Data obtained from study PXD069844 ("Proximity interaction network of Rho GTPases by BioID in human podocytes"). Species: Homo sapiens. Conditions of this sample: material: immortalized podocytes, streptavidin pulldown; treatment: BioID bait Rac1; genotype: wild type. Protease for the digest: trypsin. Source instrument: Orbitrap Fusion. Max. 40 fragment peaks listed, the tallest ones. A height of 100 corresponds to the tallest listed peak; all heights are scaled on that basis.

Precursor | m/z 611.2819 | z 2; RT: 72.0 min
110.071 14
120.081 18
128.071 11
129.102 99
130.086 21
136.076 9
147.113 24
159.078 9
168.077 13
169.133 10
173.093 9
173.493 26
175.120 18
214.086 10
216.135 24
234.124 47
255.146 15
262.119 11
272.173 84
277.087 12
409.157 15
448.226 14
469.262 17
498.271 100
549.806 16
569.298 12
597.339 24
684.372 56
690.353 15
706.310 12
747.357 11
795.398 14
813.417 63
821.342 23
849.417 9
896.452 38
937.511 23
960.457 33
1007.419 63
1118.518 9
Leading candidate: NFM[Oxidation]ESVPEPR
Assignment confidence: secure
PTMs: oxidation on M3
Calculated mass: 1220.5496 Da
Matched intensity: 52%
Bonds covered: 7 of 9
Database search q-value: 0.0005
Protein match: Protein 4.1 (EPB41, P11171)
Residues: 691-700
Assignments: 175.120: y1+ | 272.173: y2+ | 498.271: y4+ | 597.339: y5+ | 684.372: y6+ | 813.417: y7+ | 960.457: y8+ | 262.119: b2+ | 409.157: b3+ | 255.146: y2-NH3+ | 795.398: y7-H2O+ | 896.452: y8-CH4SO+ | 234.124: a2+ | 277.087: int M[Oxidation]E | 120.081: immonium F